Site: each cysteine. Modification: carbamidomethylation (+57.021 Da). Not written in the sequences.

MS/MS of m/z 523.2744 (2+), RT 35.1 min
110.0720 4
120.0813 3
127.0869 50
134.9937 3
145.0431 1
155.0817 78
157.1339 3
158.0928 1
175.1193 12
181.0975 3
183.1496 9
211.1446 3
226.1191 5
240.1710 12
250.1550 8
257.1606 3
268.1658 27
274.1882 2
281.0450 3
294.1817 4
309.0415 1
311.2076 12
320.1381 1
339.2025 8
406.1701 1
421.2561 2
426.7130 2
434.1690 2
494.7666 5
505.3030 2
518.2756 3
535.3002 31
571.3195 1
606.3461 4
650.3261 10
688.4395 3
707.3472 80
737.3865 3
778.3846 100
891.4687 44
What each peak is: y1 +R = 175.1193, y2 +V = 274.1882, y3 +F = 421.2561, y4 +N = 535.3002, y5 +D = 650.3261, y6 +G = 707.3472, y7 +A = 778.3846, y8 +L = 891.4687, y9 2+ +P = 494.7666, b2 +GP = 155.0817, b3 +L = 268.1658, b4 +A = 339.2025, y1-NH3 = 158.0928, y2-NH3 = 257.1606, y4-NH3 = 518.2756, b3-H2O = 250.1550, a2 = 127.0869, a3 = 240.1710, a4 = 311.2076, internal PL-CO = 183.1496, internal PL = 211.1446, internal GDNF = 434.1690, immonium F = 120.0813
Leading candidate: GPLAGDNFVR
Assignment confidence: 99%
Lower-ranked matches: n/a
Mods: none; Molecular formula: C46H72N14O14; Calculated mass: 1044.5352 Da; Intensity explained: 92%; Backbone bonds with an ion: 9 of 9; Protein match: Oxidative stress-induced growth inhibitor 1 (OSGIN1, Q9UJX0); Protein's organism: Homo sapiens

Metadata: Sample from Homo sapiens. Fragmentation | HCD.